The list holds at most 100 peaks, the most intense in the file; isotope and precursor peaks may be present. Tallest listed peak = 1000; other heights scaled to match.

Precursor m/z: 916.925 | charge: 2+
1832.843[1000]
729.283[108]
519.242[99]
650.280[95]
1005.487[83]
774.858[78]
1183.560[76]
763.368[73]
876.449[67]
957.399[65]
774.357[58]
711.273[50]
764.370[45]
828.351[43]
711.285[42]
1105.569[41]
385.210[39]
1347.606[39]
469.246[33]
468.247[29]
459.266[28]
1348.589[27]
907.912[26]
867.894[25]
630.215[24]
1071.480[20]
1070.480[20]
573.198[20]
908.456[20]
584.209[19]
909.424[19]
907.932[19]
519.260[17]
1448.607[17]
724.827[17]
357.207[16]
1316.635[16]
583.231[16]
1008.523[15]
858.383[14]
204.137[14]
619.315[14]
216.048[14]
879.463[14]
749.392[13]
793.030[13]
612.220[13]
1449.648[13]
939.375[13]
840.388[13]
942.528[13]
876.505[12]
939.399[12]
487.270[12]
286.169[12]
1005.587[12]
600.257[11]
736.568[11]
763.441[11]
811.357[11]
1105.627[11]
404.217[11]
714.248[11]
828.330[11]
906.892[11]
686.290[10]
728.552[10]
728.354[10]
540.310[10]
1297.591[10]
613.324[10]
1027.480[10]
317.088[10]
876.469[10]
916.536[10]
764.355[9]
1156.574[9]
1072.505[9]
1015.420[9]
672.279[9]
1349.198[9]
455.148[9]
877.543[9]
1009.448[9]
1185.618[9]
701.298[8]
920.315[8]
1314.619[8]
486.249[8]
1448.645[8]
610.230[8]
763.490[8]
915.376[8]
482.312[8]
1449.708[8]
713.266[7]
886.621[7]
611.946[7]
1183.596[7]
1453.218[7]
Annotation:
  204.137 y2
  404.217 y4
  519.242 y5
  650.280 y6
  763.368 y7
  876.449 y8
  1005.487 y9
  1347.606 y11
  1448.645 y12
  724.827 y12++
  774.357 y13++
  385.210 b4
  486.249 b5
  729.283 b6
  828.351 b7
  957.399 b8
  1070.480 b9
  1183.560 b10
  1314.619 b11
  858.383 y15-H2O++
  468.247 b5-H2O
  711.273 b6-H2O
  939.375 b8-H2O
  907.912 precursor-H2O++
  1832.843 precursor
  573.198 int. EVTY[+79.9663]
  774.858 y13++ isotope
  1071.480 b9 isotope
  1449.648 y12 isotope
Potential peptides:
- VGEVTY[+79.9663]VELLMDAEGK | confident
PTMs: phosphorylation on Y6 | Formula: C77H126N17O30PS | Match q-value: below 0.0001 | Observed mass: 1831.835 Da

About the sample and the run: Sampled organism(s): Homo sapiens. Experimental condition: strain: HEK293T; material: cell lysate; extract: TiO2 phosphopeptide enrichment. Cleavage enzyme: trypsin.